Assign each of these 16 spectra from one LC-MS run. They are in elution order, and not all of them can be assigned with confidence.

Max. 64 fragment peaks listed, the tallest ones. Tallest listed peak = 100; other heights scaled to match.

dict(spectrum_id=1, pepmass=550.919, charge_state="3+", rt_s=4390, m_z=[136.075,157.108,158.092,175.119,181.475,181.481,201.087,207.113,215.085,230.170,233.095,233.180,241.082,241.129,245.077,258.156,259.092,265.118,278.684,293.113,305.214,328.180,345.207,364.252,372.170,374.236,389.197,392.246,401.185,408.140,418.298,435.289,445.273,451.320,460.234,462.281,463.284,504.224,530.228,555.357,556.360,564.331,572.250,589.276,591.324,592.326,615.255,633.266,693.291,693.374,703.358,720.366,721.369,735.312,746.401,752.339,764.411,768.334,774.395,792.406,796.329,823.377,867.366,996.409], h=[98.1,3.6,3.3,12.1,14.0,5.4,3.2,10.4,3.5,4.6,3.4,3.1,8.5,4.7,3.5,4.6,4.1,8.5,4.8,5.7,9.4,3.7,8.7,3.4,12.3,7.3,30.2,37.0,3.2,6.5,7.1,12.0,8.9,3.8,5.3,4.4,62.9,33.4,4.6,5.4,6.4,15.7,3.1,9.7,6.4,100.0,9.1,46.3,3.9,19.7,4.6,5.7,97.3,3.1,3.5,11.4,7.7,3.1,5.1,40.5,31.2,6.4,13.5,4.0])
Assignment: [+304.2071]-SAEEAYEEMMR at M+1
Reliability: 90%
Other contenders: none close
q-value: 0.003 | Protein: Protein bassoon (BSN, Q9UPA5) | Order not fixed by the main ion series: Y6-M10
Annotated peaks: imm. Y 136.075, y1-H2O 157.108, y1-NH3 158.092, y1 175.119, internal AE 201.087, internal EE-H2O 241.082, internal EE 259.092, internal YE-CO 265.118, internal YE 293.113, tag ion 305.214, a1 364.252, b1 392.246, a2 435.289, b2-H2O 445.273, b2 463.284, a3 564.331, b3 592.326, a4 693.374, b4-H2O 703.358, b4 721.369, a5 764.411, b5-H2O 774.395, b5 792.406

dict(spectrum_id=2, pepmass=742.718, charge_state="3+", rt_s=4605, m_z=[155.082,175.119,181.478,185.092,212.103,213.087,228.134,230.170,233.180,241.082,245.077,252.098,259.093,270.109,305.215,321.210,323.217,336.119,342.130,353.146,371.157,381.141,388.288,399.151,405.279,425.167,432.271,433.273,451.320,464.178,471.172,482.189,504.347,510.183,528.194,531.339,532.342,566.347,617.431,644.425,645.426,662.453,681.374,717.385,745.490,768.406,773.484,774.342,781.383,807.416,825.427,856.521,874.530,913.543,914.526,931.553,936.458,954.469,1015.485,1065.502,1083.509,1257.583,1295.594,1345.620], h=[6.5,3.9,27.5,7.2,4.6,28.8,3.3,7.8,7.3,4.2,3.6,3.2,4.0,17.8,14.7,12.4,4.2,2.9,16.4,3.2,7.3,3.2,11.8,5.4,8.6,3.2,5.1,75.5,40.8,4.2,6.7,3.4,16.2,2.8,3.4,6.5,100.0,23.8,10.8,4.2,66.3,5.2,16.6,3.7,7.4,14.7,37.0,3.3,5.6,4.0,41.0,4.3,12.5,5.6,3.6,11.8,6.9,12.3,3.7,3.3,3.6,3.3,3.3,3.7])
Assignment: [+304.2071]-QVIQTGPDEEGSDDK[+304.2071]
Reliability: 99%
Other contenders: none close
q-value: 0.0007 | Order not fixed by the main ion series: P7-D8
Annotated peaks: internal GP 155.082, internal PD-CO 185.092, internal PD 213.087, internal EE-H2O 241.082, internal DE 245.077, internal EE 259.093, internal GPD 270.109, tag ion 305.215, internal PDE 342.130, internal TGPD 371.157, internal GPDE 399.151, a1 405.279, b1 433.273, y1 451.320, internal PDEE 471.172, a2 504.347, internal PDEEG 528.194, b2 532.342, y2 566.347, a3 617.431, b3 645.426, y3 681.374, a4 745.490, y4 768.406, b4 773.484, y5-H2O 807.416, y5 825.427, b5-H2O 856.521, b5 874.530, b6-H2O 913.543, b6-NH3 914.526, b6 931.553, y6-H2O 936.458, y6 954.469, y7-H2O 1065.502, y7 1083.509, y9 1295.594

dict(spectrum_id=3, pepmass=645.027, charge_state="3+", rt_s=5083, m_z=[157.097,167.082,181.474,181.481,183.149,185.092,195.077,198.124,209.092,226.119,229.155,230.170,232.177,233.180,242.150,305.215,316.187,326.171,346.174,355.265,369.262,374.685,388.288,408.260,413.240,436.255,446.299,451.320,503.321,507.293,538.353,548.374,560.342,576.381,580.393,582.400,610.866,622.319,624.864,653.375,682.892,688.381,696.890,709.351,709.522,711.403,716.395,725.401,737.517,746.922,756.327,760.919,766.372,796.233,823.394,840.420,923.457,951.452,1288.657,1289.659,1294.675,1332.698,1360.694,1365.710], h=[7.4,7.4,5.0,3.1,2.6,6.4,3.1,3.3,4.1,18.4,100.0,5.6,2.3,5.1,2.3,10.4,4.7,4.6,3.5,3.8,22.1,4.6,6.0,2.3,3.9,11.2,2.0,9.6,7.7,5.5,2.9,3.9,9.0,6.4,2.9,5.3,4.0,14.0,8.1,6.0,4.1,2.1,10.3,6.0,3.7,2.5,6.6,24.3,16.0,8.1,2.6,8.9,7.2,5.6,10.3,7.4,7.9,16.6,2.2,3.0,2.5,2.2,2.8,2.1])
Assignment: [+304.2071]-K[+304.2071]PGNNEGSGAPSPL
Reliability: 99%
Other contenders: none close
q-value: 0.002 | Order not fixed by the main ion series: P2-G3, P13-L14
Annotated peaks: internal PS-CO 157.097, internal PS-H2O 167.082, internal PS 185.092, internal GAP 226.119, y2 229.155, tag ion 305.215, y3 316.187, b1²⁺ 369.262, y4 413.240, b3²⁺ 446.299, b4²⁺ 503.321, b5²⁺ 560.342, b6²⁺ 624.864, b7²⁺ 653.375, b8-NH3²⁺ 688.381, b8²⁺ 696.890, a1 709.522, b9-H2O²⁺ 716.395, b9²⁺ 725.401, b1 737.517, b10²⁺ 760.919

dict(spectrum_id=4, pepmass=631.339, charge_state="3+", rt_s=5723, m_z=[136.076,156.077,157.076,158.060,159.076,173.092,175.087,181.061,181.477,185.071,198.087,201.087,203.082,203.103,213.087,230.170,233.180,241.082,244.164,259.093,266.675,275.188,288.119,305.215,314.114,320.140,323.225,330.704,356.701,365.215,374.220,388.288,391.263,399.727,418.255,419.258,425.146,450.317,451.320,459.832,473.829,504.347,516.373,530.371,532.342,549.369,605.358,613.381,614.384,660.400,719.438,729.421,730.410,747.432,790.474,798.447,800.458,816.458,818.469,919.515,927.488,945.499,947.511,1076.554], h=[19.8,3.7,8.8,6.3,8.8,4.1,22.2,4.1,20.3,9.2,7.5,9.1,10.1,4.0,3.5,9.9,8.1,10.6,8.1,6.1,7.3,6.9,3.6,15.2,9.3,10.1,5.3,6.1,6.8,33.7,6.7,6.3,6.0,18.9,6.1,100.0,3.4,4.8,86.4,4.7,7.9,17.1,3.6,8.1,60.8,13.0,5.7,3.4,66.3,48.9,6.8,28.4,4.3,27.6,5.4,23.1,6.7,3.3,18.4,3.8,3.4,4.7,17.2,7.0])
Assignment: [+304.2071]-NLQSAEEW[+15.9949]YK[+304.2071]
Reliability: 90%
Other contenders: none close
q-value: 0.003 | Order not fixed by the main ion series: none
Annotated peaks: imm. Y 136.076, internal SA 159.076, internal AE-CO 173.092, internal AE 201.087, internal EE-H2O 241.082, internal EE 259.093, internal SAE 288.119, tag ion 305.215, a1 391.263, b1 419.258, y1 451.320, a2 504.347, b2 532.342, y2 614.384, b3 660.400, a4 719.438, b4-H2O 729.421, b4-NH3 730.410, b4 747.432, a5 790.474, y3-H2O 798.447, b5-H2O 800.458, y3 816.458, b5 818.469, a6 919.515, y4-H2O 927.488, y4 945.499, b6 947.511, b7 1076.554

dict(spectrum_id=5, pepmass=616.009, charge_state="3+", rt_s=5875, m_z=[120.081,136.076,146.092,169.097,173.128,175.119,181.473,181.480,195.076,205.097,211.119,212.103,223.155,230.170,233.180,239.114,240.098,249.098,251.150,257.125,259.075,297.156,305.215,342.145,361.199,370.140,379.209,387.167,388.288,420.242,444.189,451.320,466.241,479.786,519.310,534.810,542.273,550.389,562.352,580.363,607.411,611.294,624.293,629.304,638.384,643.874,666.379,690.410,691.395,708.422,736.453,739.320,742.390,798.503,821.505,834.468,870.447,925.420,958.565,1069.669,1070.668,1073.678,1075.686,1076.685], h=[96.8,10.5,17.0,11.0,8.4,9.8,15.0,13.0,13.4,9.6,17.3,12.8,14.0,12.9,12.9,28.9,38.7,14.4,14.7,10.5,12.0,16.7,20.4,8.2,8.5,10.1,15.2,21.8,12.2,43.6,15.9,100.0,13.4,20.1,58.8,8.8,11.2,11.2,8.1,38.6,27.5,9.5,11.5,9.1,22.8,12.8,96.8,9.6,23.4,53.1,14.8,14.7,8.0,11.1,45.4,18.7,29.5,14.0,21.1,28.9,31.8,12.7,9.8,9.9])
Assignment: [+304.2071]-DVFPAQM[+15.9949]EGVK[+304.2071] at M+1
Reliability: 99%
Other contenders: none close
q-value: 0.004 | Order not fixed by the main ion series: P4-A5, Q6-M7
Annotated peaks: imm. F 120.081, internal PAQ 297.156, tag ion 305.215, b1 420.242, internal PAQM[+15.9949] 444.189, y1 451.320, b2 519.310, y2 550.389, y3 607.411, a3 638.384, b3 666.379, y4 736.453, b5 834.468

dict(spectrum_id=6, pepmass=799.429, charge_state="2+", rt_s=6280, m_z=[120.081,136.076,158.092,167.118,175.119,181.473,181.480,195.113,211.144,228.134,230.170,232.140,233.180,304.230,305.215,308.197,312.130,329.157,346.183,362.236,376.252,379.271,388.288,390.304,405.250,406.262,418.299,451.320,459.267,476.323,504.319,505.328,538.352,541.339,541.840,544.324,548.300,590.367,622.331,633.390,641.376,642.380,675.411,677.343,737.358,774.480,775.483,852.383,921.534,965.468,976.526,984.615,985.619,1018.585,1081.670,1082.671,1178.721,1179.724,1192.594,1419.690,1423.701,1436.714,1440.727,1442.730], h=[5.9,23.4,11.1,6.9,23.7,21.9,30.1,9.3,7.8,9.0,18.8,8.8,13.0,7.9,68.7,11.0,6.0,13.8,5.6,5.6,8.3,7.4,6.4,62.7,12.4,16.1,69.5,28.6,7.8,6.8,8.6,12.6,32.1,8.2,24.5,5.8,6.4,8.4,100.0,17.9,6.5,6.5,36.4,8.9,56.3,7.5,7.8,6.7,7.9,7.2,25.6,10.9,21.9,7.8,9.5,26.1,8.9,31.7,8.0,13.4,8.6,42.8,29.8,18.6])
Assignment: [+304.2071]-TVQLDDYLNGR
Reliability: 99%
Other contenders: none close
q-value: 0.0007 | Order not fixed by the main ion series: none
Annotated peaks: imm. Y 136.076, y1-NH3 158.092, y1 175.119, y2 232.140, tag ion 305.215, y3-NH3 329.157, y3 346.183, b1 406.262, y4 459.267, b2 505.328, y5 622.331, b3 633.390, y6 737.358, y7 852.383, y8 965.468, b6 976.526, y10 1192.594

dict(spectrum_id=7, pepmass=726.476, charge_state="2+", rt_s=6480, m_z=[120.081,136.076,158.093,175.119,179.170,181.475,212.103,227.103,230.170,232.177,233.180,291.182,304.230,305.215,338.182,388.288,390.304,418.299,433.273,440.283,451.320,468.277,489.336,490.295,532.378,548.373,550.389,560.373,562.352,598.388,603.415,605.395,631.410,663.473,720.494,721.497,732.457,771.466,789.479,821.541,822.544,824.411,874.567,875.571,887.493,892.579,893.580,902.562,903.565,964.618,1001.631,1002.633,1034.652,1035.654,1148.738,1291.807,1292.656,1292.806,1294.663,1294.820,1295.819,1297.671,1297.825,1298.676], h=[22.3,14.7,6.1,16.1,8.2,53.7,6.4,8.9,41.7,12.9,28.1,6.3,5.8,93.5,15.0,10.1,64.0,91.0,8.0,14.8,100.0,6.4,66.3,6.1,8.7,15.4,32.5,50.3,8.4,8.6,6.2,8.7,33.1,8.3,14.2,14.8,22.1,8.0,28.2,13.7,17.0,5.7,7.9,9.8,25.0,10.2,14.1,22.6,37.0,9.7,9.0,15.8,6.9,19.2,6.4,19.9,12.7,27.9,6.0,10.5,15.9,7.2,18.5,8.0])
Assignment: [+304.2071]-IAAATGLVK[+304.2071]
Reliability: 99%
Other contenders: none close
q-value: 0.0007 | Order not fixed by the main ion series: none
Annotated peaks: tag ion 305.215, a1 390.304, b1 418.299, y1 451.320, b2 489.336, a3 532.378, y2 550.389, b3 560.373, a4 603.415, b4 631.410, y3 663.473, y4 720.494, b5 732.457, b6-H2O 771.466, b6 789.479, y5 821.541, y6-H2O 874.567, y6 892.579, b7 902.562, b8 1001.631, y8 1034.652

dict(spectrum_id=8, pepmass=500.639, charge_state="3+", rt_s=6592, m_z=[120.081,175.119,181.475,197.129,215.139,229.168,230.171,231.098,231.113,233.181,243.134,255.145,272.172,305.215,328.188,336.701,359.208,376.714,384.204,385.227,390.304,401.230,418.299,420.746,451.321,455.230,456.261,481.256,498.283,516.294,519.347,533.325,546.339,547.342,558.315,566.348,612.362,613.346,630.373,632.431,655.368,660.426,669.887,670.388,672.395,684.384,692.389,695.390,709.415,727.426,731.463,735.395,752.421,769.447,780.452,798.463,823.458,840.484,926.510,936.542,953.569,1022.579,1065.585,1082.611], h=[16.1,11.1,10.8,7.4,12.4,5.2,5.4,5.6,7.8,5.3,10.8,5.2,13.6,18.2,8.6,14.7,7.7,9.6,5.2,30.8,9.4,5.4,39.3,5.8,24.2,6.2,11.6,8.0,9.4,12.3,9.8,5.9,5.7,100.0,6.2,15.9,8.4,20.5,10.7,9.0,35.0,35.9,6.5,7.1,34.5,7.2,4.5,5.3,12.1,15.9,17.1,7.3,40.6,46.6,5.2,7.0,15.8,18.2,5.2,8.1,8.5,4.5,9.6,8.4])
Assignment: [+304.2071]-LEIAPPFRPR
Reliability: 99%
Other contenders: none close
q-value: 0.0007 | Protein: Protein kinase C gamma type (Prkcg, P63318) | Order not fixed by the main ion series: P6-R8
Annotated peaks: imm. F 120.081, y1 175.119, internal EI-CO 215.139, internal EI 243.134, y2-NH3 255.145, y2 272.172, tag ion 305.215, y5-NH3²⁺ 328.188, y5²⁺ 336.701, y6-NH3²⁺ 376.714, y6²⁺ 385.227, a1 390.304, internal PFR 401.230, b1 418.299, y7²⁺ 420.746, internal PPFR 498.283, a2 519.347, b2 547.342, y4-NH3 558.315, a3 632.431, y5-NH3 655.368, b3 660.426, y5 672.395, b4 731.463, y6-NH3 752.421, y6 769.447, y7-NH3 823.458, y7 840.484, y8-NH3 936.542, y8 953.569, y9-NH3 1065.585, y9 1082.611

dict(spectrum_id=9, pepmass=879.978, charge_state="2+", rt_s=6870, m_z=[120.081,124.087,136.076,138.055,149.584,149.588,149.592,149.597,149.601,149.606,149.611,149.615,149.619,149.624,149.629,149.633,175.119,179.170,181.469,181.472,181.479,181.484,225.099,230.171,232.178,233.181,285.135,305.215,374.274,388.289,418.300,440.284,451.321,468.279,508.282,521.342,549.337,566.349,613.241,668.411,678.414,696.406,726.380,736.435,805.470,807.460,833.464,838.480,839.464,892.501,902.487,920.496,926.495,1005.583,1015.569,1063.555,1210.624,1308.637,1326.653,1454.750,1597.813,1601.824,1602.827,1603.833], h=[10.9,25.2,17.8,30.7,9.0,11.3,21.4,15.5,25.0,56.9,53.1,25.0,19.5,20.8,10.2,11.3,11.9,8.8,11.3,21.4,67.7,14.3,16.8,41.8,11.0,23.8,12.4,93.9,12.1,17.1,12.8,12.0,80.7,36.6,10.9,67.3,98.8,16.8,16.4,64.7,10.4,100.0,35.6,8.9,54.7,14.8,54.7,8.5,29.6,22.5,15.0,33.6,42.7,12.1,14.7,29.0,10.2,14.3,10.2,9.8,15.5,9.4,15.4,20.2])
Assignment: [+304.2071]-PFFHSLC[+57.0215]DK[+304.2071]
Reliability: 99%
Other contenders: none close
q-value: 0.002 | Protein: Thioredoxin (Txn, P10639) | Order not fixed by the main ion series: P1-F2
Annotated peaks: imm. F 120.081, internal HS 225.099, internal FH 285.135, tag ion 305.215, a1 374.274, y1 451.321, a2 521.342, b2 549.337, y2 566.349, a3 668.411, b3 696.406, y3 726.380, a4 805.470, b4 833.464, y4 839.464, a5 892.501, b5-H2O 902.487, b5 920.496, y5 926.495, b6-H2O 1015.569, y6 1063.555, y7 1210.624, b8 1308.637

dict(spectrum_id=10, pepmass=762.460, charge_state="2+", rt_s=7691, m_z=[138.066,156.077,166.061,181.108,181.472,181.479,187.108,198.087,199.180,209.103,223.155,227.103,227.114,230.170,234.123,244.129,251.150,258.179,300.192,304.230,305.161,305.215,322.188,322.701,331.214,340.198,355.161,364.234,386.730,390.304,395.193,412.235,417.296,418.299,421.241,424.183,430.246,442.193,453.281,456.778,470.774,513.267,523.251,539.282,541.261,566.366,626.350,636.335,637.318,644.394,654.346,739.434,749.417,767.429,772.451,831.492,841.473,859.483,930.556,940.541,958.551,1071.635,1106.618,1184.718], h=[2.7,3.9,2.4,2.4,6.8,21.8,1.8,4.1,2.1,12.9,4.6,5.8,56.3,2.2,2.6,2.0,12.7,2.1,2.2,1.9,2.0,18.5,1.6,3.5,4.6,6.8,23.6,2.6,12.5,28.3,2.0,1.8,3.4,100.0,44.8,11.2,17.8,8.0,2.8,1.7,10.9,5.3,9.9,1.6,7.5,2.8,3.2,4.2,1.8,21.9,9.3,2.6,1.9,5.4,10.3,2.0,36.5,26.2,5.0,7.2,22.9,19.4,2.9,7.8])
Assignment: [+304.2071]-IPEQSVLLLHA
Reliability: 99%
Other contenders: none close
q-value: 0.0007 | Order not fixed by the main ion series: P2-E3, H10-A11
Annotated peaks: internal SV 187.108, y2-H2O 209.103, internal LH-CO 223.155, internal PE 227.103, y2 227.114, internal LH 251.150, internal SVL 300.192, tag ion 305.215, y3-H2O 322.188, y3 340.198, internal PEQ 355.161, internal LLH 364.234, a1 390.304, b1 418.299, internal PEQS 442.193, y4 453.281, internal PEQSV 541.261, y5 566.366, b3 644.394, internal PEQSVL 654.346, b4 772.451, a5 831.492, b5-H2O 841.473, b5 859.483, a6 930.556, b6-H2O 940.541, b6 958.551, b7 1071.635, y10 1106.618, b8 1184.718

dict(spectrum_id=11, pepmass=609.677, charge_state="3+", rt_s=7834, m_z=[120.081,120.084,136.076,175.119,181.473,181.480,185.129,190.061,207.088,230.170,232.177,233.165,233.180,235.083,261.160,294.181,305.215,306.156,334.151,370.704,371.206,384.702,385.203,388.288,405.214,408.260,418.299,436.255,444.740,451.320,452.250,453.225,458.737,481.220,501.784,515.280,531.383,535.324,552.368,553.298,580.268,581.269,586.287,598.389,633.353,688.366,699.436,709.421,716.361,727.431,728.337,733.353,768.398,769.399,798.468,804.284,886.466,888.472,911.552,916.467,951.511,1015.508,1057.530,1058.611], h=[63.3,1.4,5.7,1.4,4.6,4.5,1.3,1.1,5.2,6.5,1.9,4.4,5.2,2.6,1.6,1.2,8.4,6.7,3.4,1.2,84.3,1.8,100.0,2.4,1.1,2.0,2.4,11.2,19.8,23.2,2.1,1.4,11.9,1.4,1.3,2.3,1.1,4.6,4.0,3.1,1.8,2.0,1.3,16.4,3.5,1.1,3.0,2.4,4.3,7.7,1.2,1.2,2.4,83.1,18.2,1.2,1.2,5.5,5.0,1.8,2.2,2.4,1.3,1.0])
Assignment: [+304.2071]-MVN[-17.0265]HFIAEFK[+304.2071]
Reliability: 75%
Other contenders: none of these (confidence 25%)
Annotated peaks: imm. F 120.081, internal IA 185.129, internal N[-17.0265]H-CO 207.088, internal FI-CO 233.165, internal N[-17.0265]H 235.083, internal FI 261.160, tag ion 305.215, internal VN[-17.0265]H 334.151, b4²⁺ 385.203, a1 408.260, b1 436.255, y1 451.320, b5²⁺ 458.737, internal VN[-17.0265]HF 481.220, b6²⁺ 515.280, b2 535.324, y2 598.389, y3-H2O 709.421, y3 727.431, b4 769.399, y4 798.468, a5 888.472, y5 911.552, b5 916.467, y6 1058.611

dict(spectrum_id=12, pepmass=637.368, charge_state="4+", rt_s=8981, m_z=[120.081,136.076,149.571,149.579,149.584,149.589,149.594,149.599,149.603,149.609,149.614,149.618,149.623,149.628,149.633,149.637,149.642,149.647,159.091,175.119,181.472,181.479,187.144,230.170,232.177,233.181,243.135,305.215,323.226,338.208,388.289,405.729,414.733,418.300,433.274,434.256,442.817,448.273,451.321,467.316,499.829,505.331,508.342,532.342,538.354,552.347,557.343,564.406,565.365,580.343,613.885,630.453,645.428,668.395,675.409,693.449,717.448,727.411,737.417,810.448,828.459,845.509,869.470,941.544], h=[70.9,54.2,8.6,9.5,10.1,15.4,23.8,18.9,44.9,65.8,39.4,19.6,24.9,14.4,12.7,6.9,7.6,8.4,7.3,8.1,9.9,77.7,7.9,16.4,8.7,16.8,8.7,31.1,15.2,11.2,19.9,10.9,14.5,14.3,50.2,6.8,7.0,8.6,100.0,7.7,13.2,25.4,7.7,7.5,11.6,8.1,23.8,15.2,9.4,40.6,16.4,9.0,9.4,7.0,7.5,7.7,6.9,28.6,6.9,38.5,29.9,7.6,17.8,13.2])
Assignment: [+304.2071]-QFFTLYNTLDDK[+304.2071]K[+304.2071] at M+1
Reliability: 99%
Other contenders: none close
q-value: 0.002 | Order not fixed by the main ion series: Y6-T8, D11-K12
Annotated peaks: imm. F 120.081, imm. Y 136.076, tag ion 305.215, b1 433.274, y1 451.321, y3²⁺ 499.829, a2 552.347, y4²⁺ 557.343, b2 580.343, y5²⁺ 613.885, b3 727.411, b4-H2O 810.448, b4 828.459, b5 941.544

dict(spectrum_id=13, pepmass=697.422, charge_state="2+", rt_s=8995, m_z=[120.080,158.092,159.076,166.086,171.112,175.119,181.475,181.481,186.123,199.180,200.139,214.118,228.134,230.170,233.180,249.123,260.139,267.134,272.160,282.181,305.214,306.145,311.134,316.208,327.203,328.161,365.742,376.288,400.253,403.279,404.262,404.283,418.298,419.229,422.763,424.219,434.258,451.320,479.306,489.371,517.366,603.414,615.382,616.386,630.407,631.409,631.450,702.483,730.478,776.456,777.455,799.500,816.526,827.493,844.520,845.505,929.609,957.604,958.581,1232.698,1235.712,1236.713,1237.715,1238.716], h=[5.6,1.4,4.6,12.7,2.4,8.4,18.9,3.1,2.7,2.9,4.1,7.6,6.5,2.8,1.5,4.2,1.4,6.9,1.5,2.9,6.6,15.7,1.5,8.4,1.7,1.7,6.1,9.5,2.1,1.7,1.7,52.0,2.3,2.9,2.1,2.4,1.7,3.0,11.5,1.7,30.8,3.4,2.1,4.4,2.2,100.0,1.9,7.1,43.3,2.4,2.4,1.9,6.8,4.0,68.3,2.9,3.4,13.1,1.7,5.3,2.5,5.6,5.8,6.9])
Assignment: [+304.2071]-VINVNLIGTF
Reliability: 99%
Other contenders: none close
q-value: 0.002 | Protein: 3-hydroxyacyl-CoA dehydrogenase type-2 (Hsd17b10, O08756) | Order not fixed by the main ion series: I7-G8
Annotated peaks: imm. F 120.080, internal GT 159.076, y1 166.086, internal IG 171.112, internal NV-CO 186.123, internal IN-CO 200.139, internal NV 214.118, internal IN 228.134, y2-H2O 249.123, y2 267.134, internal IGT 272.160, tag ion 305.214, y3-H2O 306.145, internal INV 327.203, internal NVN 328.161, a1 376.288, b1 404.283, y4-H2O 419.229, a2 489.371, b2 517.366, a3 603.414, b3 631.409, a4 702.483, b4 730.478, a5 816.526, b5-NH3 827.493, b5 844.520, a6 929.609, b6 957.604

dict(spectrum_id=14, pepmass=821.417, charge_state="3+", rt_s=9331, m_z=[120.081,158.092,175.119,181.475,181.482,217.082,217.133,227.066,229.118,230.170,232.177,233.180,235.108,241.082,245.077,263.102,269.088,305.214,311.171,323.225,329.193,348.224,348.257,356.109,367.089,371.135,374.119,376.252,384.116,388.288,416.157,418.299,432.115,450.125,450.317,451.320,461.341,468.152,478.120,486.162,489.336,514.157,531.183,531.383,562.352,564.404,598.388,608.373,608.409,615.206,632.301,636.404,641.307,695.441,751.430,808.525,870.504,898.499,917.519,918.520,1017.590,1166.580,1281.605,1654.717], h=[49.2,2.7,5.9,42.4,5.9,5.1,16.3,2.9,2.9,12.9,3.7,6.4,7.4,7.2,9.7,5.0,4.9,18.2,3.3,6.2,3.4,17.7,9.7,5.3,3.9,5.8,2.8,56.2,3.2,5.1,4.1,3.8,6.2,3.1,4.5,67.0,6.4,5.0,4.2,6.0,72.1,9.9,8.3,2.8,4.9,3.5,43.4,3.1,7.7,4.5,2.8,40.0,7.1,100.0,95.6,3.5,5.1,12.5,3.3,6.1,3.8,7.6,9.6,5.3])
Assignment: [+304.2071]-ALFDFNGN[-17.0265]DEEDLPFK[+304.2071]
Reliability: 35%
Other contenders: [+304.2071]-ALFDFN[-17.0265]GNDEEDLPFK[+304.2071] (confidence 35%); none of these (confidence 30%)
Annotated peaks (first sequence): imm. F 120.081, internal DE-CO 217.082, internal DE-H2O 227.066, internal DL 229.118, internal FD-CO 235.108, internal DE 245.077, internal FD 263.102, internal NGN[-17.0265] 269.088, tag ion 305.214, y3²⁺ 348.224, a1 348.257, internal DEE-H2O 356.109, internal DEE 374.119, b1 376.252, internal NGN[-17.0265]D 384.116, internal FNGN[-17.0265] 416.157, y1 451.320, a2 461.341, b2 489.336, y2 598.388, a3 608.409, b3 636.404, y3 695.441, b4 751.430, y4 808.525, a5 870.504, b5 898.499, b8 1166.580, b9 1281.605, b12 1654.717

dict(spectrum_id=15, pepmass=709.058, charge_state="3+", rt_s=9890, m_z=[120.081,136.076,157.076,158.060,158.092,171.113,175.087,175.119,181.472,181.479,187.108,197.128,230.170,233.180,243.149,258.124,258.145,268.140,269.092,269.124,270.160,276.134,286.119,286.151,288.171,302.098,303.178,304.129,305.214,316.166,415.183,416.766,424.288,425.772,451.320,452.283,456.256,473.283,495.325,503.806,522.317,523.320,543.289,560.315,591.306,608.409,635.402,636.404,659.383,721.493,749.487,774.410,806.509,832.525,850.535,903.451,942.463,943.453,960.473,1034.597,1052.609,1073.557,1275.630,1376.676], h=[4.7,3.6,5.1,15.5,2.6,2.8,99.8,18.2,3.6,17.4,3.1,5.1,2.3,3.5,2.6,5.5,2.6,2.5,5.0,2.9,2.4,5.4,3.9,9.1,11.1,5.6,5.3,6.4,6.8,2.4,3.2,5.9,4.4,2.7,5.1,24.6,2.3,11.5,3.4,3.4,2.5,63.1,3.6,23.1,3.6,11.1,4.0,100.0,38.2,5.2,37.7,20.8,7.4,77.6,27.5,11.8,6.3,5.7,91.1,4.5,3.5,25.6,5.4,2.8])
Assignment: [+304.2071]-FALITW[+15.9949]IGEDVSGLQR
Reliability: 90%
Other contenders: none close
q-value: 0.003 | Protein: Coactosin-like protein (Cotl1, Q9CQI6) | Order not fixed by the main ion series: G13-L14
Annotated peaks: imm. F 120.081, y1-NH3 158.092, internal IG 171.113, y1 175.119, internal VS 187.108, internal SGL 258.145, internal TW[+15.9949]-CO 276.134, internal TW[+15.9949]-H2O 286.119, y2-NH3 286.151, internal W[+15.9949]I-CO 288.171, internal GED 302.098, y2 303.178, internal TW[+15.9949] 304.129, tag ion 305.214, internal W[+15.9949]I 316.166, internal IGED 415.183, a1 424.288, b1 452.283, y4-NH3 456.256, y4 473.283, a2 495.325, b2 523.320, y5-NH3 543.289, y5 560.315, a3 608.409, b3 636.404, y6 659.383, a4 721.493, b4 749.487, y7 774.410, b5-H2O 832.525, b5 850.535, y8 903.451, y9-H2O 942.463, y9-NH3 943.453, y9 960.473, b6-H2O 1034.597, b6 1052.609, y10 1073.557, y11 1275.630, y12 1376.676

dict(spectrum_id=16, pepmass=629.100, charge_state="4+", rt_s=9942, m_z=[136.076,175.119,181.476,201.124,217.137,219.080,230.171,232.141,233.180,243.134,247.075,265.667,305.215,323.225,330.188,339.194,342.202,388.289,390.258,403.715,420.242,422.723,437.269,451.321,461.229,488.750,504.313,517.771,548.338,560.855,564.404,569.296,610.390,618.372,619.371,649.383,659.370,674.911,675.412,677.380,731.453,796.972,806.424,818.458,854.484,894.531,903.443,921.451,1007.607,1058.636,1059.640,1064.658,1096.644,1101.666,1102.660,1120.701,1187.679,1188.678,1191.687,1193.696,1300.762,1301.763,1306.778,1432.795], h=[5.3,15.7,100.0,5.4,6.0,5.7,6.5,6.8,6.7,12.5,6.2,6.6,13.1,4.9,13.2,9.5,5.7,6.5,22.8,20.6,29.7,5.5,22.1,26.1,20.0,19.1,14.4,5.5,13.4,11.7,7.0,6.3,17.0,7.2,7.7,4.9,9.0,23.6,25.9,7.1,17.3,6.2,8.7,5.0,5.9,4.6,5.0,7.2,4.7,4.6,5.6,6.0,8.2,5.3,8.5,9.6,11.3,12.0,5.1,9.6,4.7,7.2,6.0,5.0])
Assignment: DK[+304.2071]EEDMLEVLLDATK[+304.2071]R
Reliability: 99%
Other contenders: none close
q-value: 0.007 | Protein: Tenascin-R (Tnr, Q8BYI9) | Order not fixed by the main ion series: D1-K2, A13-K15
Annotated peaks: y1 175.119, b2-H2O²⁺ 265.667, tag ion 305.215, b3-H2O²⁺ 330.188, b3²⁺ 339.194, internal LEV 342.202, y4²⁺ 390.258, b4²⁺ 403.715, b5²⁺ 461.229, y6²⁺ 504.313, b2 548.338, y7²⁺ 560.855, y8²⁺ 610.390, a3 649.383, b3-H2O 659.370, y9²⁺ 674.911, y9²⁺+i 675.412, b3 677.380, y10²⁺ 731.453, y11²⁺ 796.972, b4 806.424, y12²⁺ 854.484, y5 894.531, b5-H2O 903.443, b5 921.451, y7 1120.701

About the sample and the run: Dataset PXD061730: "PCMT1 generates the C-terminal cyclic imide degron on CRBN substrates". Organisms in this study: Homo sapiens and Mus musculus. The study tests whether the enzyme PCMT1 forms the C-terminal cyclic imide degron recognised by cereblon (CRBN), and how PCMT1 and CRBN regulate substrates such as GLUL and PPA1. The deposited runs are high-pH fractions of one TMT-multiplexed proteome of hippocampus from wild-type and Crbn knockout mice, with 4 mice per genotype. Sample details: run type: fraction series; material: hippocampus; tmt channels: wild type and Crbn knockout mice (4 each); fraction: 7. Digestion enzyme: trypsin. Fragmentation by HCD; spectra measured on Orbitrap Eclipse.